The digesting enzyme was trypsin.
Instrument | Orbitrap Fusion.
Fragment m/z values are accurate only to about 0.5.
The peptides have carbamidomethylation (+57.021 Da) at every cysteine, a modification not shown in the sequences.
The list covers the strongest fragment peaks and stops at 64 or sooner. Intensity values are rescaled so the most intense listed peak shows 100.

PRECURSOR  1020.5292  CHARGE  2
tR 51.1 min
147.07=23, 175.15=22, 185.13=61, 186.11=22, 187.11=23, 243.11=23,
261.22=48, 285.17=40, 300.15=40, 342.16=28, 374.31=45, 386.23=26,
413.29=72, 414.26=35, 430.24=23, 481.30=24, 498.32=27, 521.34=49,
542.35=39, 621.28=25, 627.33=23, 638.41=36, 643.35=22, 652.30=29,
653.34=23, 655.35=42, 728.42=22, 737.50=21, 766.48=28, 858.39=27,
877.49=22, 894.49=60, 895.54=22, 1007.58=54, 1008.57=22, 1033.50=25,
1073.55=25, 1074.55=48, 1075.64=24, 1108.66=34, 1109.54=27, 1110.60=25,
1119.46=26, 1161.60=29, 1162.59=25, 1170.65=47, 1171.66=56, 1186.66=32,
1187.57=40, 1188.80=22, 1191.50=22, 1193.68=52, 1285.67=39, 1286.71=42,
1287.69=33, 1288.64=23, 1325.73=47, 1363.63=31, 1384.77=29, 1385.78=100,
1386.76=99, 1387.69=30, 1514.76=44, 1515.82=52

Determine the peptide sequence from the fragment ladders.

Precursor: m/z 1020.5292; charge: 2+; neutral mass: 2039.044 Da.

For the y series, read from the C-terminus and start from water plus a proton (19.018):
y1 147.07: +128.05 = K/Q
y2 261.22: +114.15 = N
y3 374.31: +113.09 = L/I
y4 521.34: +147.03 = F
y5 652.30: +130.96 = M
y6 766.48: +114.18 = N
y7 894.49: +128.01 = K/Q
y8 1007.58: +113.09 = L/I
y9 1170.65: +163.07 = Y
y11 1385.78: +215.13 = perhaps K/Q + S, or N + T (order unknown)
y12 1514.76: +128.98 = E
Spacing between the final y ion and MH+: 525.29 = a gap, left open

The b series is read from the N-terminus and starts from a proton (1.007):
b2 185.13: +184.12 = perhaps A + L/I, or P + S (order unknown)
b4 413.29: +228.16 = perhaps D + L/I, or E + V, or M + P, or N + N (order unknown)
b6 655.35: +242.06 = perhaps E + L/I, or K/Q + N (order unknown)
b? 1033.50: +378.15 = a gap, left open

The complement of y 1514.76 lies 113.01 from b 413.29: L/I

These steps get as far as <gap 184.12><gap 228.16>LE<gap 215.13>YL(K/Q)NMFLN(K/Q), leaving the gaps open. L = Leu or Ile.

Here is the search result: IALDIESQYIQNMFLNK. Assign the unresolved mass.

The gap of 184.12 is IA, calculated 184.121.
The gap of 228.16 is LD, calculated 228.111.
The gap of 215.13 is SQ, calculated 215.091.
The whole peptide comes to 2039.040 Da, against 2039.044 measured.

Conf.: 0.99
Peaks accounted for: {"y1": 147.07, "y2": 261.22, "y3": 374.31, "y4": 521.34, "y5": 652.30, "y6": 766.48, "y7": 894.49, "y8": 1007.58, "y9": 1170.65, "y11": 1385.78, "y12": 1514.76, "b2": 185.13, "b4": 413.29, "b6": 655.35, "b9": 1033.50, "y2-H2O": 243.11, "y7-NH3": 877.49, "a5": 498.32, "a6": 627.33, "y7 13C": 895.54, "y8 13C": 1008.57, "y11 13C": 1386.76}